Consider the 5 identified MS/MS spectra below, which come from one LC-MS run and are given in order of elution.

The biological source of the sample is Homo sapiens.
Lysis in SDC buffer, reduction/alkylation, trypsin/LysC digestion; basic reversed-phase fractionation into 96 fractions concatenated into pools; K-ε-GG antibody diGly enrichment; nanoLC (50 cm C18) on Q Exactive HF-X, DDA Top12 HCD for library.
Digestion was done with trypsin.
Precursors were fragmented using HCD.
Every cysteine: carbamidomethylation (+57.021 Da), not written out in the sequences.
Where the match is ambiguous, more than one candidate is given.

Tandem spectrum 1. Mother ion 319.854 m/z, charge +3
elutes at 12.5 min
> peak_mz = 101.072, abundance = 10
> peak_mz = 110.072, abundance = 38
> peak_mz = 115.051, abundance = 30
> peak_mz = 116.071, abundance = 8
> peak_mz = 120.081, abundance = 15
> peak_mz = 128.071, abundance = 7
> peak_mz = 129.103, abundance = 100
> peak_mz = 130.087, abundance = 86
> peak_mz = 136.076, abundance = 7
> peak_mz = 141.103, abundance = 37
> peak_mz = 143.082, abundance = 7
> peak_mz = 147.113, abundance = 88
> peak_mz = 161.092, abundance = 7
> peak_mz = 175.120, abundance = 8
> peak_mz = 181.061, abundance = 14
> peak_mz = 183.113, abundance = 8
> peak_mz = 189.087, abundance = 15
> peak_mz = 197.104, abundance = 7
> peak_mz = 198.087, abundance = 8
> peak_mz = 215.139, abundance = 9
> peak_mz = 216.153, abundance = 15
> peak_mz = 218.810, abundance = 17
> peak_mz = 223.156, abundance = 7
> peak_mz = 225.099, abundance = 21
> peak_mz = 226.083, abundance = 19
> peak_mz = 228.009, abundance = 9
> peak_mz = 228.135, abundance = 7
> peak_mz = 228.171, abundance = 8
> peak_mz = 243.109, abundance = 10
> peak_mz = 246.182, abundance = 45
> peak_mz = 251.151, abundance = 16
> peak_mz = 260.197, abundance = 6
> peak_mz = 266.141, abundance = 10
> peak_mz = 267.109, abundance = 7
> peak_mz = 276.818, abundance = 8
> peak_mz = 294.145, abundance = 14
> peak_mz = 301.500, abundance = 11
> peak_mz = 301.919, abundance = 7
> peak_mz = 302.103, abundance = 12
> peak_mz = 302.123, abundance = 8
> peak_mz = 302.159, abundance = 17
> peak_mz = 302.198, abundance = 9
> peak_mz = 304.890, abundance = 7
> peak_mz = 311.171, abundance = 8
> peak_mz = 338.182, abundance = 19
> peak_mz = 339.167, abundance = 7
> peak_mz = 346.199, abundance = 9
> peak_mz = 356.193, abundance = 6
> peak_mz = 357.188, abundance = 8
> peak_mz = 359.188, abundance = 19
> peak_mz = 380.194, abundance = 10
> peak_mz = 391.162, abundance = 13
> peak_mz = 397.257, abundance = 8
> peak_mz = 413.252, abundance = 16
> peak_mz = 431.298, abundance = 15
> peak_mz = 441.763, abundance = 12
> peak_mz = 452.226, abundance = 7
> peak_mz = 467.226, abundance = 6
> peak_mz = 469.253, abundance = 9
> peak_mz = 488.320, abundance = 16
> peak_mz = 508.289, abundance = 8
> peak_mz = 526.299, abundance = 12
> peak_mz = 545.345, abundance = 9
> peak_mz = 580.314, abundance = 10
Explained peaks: 147.113 y1, 246.182 y2, 488.320 y3, 243.109 b2, 356.193 b3, 129.103 y1-H2O, 130.087 y1-NH3, 228.171 y2-H2O, 225.099 b2-H2O, 226.083 b2-NH3, 338.182 b3-H2O, 339.167 b3-NH3, 452.226 b4-H2O, 101.072 a1
Assignment: QNLNK[GG]VK [0.99]
Theoretical neutral mass: 956.5403 Da | Bond coverage: 5 of 6 | Neutral mass: 956.540 Da

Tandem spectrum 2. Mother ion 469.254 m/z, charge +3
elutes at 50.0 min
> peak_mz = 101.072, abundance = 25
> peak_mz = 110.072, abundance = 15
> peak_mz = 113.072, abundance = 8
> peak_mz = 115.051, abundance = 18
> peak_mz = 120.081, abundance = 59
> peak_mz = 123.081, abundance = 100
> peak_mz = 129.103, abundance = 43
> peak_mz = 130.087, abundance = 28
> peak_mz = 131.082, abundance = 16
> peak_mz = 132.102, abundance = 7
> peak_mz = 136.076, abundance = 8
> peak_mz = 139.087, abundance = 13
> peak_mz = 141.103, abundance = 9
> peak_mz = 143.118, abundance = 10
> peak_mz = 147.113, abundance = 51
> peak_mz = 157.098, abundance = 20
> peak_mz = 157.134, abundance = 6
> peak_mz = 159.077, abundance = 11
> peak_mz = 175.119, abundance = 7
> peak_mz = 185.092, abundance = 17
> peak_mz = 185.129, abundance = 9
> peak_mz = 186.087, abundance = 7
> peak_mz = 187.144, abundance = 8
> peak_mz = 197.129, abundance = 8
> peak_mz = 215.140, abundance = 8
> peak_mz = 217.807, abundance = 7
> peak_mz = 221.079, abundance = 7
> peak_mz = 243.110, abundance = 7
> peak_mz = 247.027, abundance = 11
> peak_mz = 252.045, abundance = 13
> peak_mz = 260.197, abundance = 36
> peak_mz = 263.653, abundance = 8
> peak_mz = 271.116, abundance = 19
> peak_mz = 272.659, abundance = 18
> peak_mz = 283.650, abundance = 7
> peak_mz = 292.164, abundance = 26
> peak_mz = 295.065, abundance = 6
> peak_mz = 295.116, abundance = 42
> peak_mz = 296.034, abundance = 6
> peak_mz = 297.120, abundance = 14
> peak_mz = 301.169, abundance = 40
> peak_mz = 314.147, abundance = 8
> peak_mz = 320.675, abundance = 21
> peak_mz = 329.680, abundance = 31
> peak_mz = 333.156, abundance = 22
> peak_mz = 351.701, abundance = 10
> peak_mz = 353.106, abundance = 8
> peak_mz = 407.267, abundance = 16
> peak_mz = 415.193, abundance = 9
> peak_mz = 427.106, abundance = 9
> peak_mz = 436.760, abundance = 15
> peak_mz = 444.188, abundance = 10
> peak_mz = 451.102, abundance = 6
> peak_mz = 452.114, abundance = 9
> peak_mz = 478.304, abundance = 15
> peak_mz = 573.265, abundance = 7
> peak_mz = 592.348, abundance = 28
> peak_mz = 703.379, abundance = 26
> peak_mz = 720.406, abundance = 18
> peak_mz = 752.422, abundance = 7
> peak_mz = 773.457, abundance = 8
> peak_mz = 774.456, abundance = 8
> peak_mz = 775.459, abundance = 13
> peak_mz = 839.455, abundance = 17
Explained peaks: 147.113 y1, 260.197 y2, 407.267 y3, 478.304 y4, 592.348 y5, 720.406 y6, 159.077 b2, 573.265 b5, 129.103 y1-H2O, 130.087 y1-NH3, 703.379 y6-NH3, 131.082 a2, 314.147 internal QNA, 333.156 internal NAF, 415.193 internal K[GG]DG, 101.072 imm(Q), 120.081 imm(F)
Assignment: GTK[GG]DGIQNAFLK [0.99]
Theoretical neutral mass: 1404.7361 Da | Bond coverage: 8 of 11 | Neutral mass: 1404.740 Da

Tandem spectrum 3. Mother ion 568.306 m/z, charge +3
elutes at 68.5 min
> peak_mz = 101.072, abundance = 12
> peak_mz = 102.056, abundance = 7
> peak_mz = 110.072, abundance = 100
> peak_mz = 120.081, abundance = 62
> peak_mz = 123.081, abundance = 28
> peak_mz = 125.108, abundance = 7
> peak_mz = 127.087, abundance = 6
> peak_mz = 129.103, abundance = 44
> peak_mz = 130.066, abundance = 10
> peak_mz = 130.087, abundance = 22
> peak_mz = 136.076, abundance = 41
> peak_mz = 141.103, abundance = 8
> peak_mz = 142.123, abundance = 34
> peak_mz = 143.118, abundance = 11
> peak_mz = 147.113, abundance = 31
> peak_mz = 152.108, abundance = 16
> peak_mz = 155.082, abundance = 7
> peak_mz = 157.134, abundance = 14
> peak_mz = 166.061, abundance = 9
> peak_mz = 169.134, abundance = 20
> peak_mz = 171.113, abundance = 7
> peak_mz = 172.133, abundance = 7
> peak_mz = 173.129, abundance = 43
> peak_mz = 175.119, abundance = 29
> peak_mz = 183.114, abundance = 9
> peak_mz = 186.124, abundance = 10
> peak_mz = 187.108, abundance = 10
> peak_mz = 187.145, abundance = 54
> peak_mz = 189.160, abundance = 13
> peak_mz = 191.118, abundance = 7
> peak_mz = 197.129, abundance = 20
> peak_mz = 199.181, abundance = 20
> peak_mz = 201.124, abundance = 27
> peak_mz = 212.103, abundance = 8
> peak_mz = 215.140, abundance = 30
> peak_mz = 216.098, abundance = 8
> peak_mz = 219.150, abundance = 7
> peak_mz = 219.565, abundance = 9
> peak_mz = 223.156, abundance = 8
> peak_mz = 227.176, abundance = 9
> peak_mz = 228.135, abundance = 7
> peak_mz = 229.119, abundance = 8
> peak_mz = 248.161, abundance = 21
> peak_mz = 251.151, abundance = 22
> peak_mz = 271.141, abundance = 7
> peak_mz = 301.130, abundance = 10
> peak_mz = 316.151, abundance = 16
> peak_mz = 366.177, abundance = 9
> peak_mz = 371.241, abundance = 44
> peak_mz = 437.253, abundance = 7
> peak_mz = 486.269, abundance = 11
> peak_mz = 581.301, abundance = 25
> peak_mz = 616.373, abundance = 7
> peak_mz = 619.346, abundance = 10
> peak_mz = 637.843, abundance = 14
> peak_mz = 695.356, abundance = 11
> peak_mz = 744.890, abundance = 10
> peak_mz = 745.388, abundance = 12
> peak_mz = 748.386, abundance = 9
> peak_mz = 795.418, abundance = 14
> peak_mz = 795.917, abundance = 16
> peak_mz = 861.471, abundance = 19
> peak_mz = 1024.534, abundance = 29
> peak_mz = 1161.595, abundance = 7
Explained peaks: 147.113 y1, 248.161 y2, 619.346 y4, 748.386 y5, 861.471 y6, 1024.534 y7, 1161.595 y8, 581.301 y8 2+, 637.843 y9 2+, 695.356 y10 2+, 744.890 y11 2+, 795.418 y12 2+, 215.140 b2, 129.103 y1-H2O, 130.087 y1-NH3, 197.129 b2-H2O, 187.145 a2, 173.129 internal TV-CO, 183.114 internal TV-H2O, 201.124 internal TV, 223.156 internal LH-CO, 229.119 internal DL, 251.151 internal LH, 301.130 internal HY, 316.151 internal TVD, 366.177 internal DLH, 102.056 imm(E), 110.072 imm(H), 136.076 imm(Y), 745.388 y11 2+ M+1, 795.917 y12 2+ M+1
Assignment: LTVDLHYLEK[GG]ETK [0.99]
Theoretical neutral mass: 1701.8938 Da | Bond coverage: 11 of 12 | Neutral mass: 1701.896 Da

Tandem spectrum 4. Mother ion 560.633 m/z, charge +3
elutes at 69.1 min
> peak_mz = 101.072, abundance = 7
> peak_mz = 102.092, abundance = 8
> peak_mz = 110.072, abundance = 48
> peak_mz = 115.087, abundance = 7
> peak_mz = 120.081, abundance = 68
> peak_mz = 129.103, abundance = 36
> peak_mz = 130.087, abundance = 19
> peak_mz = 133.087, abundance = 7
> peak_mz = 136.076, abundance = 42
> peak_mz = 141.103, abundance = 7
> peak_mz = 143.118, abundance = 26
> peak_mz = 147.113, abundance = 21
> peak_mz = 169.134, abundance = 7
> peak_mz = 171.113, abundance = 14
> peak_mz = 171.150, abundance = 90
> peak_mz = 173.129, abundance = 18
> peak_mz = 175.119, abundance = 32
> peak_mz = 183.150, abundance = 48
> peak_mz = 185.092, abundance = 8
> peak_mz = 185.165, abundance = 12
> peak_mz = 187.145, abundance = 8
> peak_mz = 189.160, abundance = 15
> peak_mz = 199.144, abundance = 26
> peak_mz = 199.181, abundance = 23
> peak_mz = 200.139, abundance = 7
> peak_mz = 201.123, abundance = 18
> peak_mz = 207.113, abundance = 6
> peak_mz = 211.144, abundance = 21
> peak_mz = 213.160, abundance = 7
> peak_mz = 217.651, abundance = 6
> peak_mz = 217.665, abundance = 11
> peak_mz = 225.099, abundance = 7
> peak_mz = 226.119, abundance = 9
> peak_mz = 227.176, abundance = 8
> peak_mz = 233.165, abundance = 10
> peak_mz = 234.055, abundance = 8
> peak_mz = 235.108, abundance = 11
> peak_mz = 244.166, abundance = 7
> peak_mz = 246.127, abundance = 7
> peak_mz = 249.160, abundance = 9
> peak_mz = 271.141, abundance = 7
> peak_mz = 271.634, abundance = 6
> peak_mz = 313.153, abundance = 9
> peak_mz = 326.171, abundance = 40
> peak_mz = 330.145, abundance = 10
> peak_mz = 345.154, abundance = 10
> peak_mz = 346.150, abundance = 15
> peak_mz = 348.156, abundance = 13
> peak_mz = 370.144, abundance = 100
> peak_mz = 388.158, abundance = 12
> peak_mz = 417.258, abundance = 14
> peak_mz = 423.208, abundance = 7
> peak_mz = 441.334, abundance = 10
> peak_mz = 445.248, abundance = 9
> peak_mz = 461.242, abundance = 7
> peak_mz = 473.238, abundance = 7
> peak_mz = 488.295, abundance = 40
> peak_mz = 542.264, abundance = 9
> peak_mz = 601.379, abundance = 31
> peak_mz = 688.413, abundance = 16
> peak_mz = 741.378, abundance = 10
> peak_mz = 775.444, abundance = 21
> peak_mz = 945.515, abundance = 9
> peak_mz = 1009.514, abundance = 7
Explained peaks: 175.119 y1, 417.258 y2, 488.295 y3, 601.379 y4, 688.413 y5, 775.444 y6, 1009.514 y8, 741.378 y12 2+, 199.144 b2, 945.515 y8-CH4SO, 171.150 a2, 326.171 internal PLD, 473.238 internal PLDF, 120.081 imm(F)
Assignment: VVPLDFSM[Oxidation]SSLAK[GG]R [0.99]
Theoretical neutral mass: 1678.8712 Da | Bond coverage: 8 of 13 | Neutral mass: 1678.877 Da

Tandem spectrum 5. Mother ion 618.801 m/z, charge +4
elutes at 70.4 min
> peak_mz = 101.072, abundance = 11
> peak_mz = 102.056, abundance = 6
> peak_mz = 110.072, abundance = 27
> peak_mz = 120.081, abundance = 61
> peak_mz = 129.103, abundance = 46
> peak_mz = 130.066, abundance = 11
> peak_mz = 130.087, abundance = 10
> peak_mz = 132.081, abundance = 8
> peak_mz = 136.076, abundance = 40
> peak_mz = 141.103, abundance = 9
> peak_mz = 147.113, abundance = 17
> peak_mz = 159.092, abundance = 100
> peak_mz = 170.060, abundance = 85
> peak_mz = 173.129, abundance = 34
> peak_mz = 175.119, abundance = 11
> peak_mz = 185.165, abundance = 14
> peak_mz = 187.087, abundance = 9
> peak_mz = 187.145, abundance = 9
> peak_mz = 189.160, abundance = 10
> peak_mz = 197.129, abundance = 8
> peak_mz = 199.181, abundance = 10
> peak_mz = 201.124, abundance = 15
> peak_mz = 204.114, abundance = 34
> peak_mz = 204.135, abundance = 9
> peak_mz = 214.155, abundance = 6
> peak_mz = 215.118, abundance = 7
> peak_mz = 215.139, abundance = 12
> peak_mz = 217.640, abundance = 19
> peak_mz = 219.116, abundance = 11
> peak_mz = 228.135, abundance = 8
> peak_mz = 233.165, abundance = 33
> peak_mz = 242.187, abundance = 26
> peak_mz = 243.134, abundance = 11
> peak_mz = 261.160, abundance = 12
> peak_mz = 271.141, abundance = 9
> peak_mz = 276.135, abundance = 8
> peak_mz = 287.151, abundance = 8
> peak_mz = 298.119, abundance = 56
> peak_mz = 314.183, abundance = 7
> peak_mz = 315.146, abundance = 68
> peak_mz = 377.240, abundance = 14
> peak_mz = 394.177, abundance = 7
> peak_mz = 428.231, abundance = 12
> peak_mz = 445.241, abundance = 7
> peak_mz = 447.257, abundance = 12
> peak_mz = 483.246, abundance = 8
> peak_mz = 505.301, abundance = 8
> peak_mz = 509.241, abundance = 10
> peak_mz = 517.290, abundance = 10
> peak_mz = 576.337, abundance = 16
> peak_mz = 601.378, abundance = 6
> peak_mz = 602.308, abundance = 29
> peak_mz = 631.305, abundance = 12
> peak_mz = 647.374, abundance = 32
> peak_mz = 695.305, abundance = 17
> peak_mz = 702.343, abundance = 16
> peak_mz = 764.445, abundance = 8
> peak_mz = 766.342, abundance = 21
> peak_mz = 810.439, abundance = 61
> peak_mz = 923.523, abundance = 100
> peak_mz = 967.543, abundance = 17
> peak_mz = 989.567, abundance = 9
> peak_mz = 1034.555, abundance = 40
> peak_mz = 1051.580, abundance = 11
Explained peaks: 147.113 y1, 509.241 y4, 695.305 y6, 766.342 y7, 261.160 b2, 129.103 y1-H2O, 130.087 y1-NH3, 445.241 y4-CH4SO, 631.305 y6-CH4SO, 702.343 y7-CH4SO, 233.165 a2, 101.072 imm(Q), 102.056 imm(E), 110.072 imm(H), 120.081 imm(F), 136.076 imm(Y)
Assignment: IFQLHM[Oxidation]CEYLLK[GG]AGESQM[Oxidation]K [0.90]
Theoretical neutral mass: 2471.1647 Da | Bond coverage: 5 of 18 | Neutral mass: 2471.175 Da